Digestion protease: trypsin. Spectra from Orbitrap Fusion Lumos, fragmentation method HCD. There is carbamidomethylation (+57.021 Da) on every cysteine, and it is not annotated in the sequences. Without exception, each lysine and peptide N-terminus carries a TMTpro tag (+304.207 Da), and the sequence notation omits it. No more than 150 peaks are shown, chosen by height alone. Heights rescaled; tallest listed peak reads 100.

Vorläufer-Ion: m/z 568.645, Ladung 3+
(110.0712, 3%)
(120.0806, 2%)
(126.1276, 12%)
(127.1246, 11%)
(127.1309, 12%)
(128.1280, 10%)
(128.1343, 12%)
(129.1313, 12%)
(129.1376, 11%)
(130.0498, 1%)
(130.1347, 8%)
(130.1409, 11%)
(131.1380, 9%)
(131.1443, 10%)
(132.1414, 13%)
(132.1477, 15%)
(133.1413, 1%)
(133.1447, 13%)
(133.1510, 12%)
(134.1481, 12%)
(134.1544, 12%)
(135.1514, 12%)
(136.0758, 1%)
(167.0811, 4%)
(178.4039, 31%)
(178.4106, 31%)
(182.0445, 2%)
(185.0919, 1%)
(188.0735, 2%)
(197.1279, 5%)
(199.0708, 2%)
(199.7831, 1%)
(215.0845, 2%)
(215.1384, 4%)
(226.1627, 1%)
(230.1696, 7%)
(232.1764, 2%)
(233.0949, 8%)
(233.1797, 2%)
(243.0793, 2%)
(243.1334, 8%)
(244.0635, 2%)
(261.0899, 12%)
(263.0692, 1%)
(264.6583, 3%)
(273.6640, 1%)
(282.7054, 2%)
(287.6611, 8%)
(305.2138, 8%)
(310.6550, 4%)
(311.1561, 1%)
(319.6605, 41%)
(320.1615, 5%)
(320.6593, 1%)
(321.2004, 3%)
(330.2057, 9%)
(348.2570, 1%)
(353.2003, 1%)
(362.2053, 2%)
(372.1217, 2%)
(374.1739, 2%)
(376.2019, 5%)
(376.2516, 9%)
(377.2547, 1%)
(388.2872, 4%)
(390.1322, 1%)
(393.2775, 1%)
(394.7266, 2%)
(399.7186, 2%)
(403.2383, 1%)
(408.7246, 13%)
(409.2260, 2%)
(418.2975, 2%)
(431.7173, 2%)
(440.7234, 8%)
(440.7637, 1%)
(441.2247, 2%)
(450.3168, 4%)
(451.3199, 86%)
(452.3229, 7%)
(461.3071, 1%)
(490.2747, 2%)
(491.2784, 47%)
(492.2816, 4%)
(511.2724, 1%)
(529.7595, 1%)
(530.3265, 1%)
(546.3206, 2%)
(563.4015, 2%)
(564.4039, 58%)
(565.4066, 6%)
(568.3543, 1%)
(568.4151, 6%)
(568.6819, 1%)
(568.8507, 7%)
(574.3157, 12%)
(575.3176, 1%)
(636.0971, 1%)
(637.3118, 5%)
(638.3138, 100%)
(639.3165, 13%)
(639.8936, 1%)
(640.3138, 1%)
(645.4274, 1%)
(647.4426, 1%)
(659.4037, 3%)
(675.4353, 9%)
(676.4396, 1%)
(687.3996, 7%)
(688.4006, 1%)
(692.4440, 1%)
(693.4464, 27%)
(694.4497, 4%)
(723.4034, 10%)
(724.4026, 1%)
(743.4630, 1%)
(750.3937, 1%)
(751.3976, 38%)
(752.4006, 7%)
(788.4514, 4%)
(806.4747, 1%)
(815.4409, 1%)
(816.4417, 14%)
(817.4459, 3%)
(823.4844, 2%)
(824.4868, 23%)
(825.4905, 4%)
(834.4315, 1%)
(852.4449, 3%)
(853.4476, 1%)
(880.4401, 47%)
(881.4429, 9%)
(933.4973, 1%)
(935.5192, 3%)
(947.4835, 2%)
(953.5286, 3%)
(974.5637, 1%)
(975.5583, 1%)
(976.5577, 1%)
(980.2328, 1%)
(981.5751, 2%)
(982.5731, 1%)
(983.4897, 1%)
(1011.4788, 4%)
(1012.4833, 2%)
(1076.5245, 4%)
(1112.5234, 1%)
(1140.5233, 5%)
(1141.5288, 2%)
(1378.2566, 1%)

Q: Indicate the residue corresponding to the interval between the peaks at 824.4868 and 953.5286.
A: A gap of 129.0418 fits glutamate (E), residue mass 129.0426.

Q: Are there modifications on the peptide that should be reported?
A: Yes, namely oxidation on M3.

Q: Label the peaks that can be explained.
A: y1 451.3199; y1^2 226.1627; y2 564.4039; y2^2 282.7054; y3 693.4464; y4 824.4868; y5 953.5286; b1 376.2516; b2 491.2784; b3 638.3138; b4 751.3976; b5 880.4401; b6 1011.4788; b7 1140.5233; y3-H2O 675.4353; y4-H2O 806.4747; y5-H2O 935.5192; b3-CH4SO 574.3157; b4-CH4SO 687.3996; b5-CH4SO 816.4417; b6-CH4SO 947.4835; b7-CH4SO 1076.5245; a1 348.2570; a4 723.4034; a5 852.4449; a6 983.4897; a7 1112.5234; int. LE-CO 215.1384; int. EM-CO 233.0949; int. EM-H2O 243.0793; int. LE 243.1334; int. EM 261.0899; int. DM[Oxidation] 263.0692; int. EME-H2O 372.1217; int. LEM 374.1739; int. EME 390.1322; whole tag 305.2138; tag reporter 126.1276; tag reporter 127.1246; tag reporter 127.1309; tag reporter 128.1280; tag reporter 128.1343; tag reporter 129.1313; tag reporter 129.1376; tag reporter 130.1347; tag reporter 130.1409; tag reporter 131.1380; tag reporter 131.1443; tag reporter 132.1414; tag reporter 132.1477; tag reporter 133.1413; tag reporter 133.1447; tag reporter 133.1510; tag reporter 134.1481; tag reporter 134.1544; tag reporter 135.1514; b1 M+1 377.2547; y1 M+1 452.3229; b2 M+1 492.2816; y2 M+1 565.4066; b3-CH4SO M+1 575.3176; b3 M+1 639.3165; b3 M+2 640.3138; y3-H2O M+1 676.4396; b4-CH4SO M+1 688.4006; y3 M+1 694.4497; a4 M+1 724.4026; b4 M+1 752.4006; b5-CH4SO M+1 817.4459; y4 M+1 825.4905; a5 M+1 853.4476; b5 M+1 881.4429; b6 M+1 1012.4833; b7 M+1 1141.5288

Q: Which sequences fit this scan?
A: ADM[Oxidation]LEMELK
P(correct): 0.99
Competing matches: none